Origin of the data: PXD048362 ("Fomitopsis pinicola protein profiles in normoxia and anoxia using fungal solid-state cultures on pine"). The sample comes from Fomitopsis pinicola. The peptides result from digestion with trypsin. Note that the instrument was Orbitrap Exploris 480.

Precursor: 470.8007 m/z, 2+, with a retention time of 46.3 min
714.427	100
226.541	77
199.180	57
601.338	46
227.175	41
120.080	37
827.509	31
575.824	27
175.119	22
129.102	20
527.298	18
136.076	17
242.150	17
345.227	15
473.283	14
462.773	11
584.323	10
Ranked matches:
1. ILLQQIGR (99%)
Monoisotopic mass: 939.5866 Da; Intensity explained: 63%; Precursor neutral mass: 939.587 Da
Annotated peaks:
y1+: 175.119
a2+: 199.180
b2+: 227.175
internal-LQ: 242.150
y3+: 345.227
y4+: 473.283
y5-NH3+: 584.323
y5+: 601.338
y6+: 714.427
y7+: 827.509